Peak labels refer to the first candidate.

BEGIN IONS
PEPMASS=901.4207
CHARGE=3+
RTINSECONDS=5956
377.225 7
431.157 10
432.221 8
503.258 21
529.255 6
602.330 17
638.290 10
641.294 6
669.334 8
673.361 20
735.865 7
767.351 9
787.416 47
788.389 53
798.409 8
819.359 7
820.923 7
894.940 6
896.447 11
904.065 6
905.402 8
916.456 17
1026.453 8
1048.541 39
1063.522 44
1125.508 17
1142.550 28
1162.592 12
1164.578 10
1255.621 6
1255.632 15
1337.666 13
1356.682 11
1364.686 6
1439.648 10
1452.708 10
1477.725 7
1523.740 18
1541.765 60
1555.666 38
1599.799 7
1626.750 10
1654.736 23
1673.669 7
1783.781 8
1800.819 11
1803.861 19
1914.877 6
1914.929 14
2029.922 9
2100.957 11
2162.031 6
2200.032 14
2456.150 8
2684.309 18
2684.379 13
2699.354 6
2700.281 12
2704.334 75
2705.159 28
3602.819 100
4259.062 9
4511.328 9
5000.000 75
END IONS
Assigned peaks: 432.221 = y3 +QER | 503.258 = y4 +A | 602.330 = y5 +V | 673.361 = y6 +A | 788.389 = y7 +D | 1048.541 = y9 +FL | 767.351 = b6 | 1026.453 = b8 +MQ | 1125.508 = b9 +V | 1555.666 = b12 +WED | 1654.736 = b13 +V | 1914.877 = b15 +FL | 2029.922 = b16 +D | 2100.957 = b17 +A | 2200.032 = b18 +V | 819.359 = b13-NH3 2+ | 1783.781 = b14-H2O | 1626.750 = a13 | 431.157 = internal WED
Leading candidate: SHLWDQMQVWEDVFLDAVAQER, probability 0.90
Modifications: none | Matched intensity: 28%
Looks chimeric with: AYHEQLTVAEITNAVFEPANQMVK [z=3] - 377.225 = y3 | 787.416 = y7 | 916.456 = y8 | 1063.522 = y9 | 1142.550 = b10 | 1162.592 = y10 | 1255.632 = b11 | 1356.682 = b12 | 1541.765 = b14

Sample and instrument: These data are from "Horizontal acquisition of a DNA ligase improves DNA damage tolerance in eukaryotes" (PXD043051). The biological source of the sample is Adineta vaga. Conditions of this sample: material: whole animal soluble protein extract. The digestion used trypsin. The mass spectrometer was timsTOF Pro.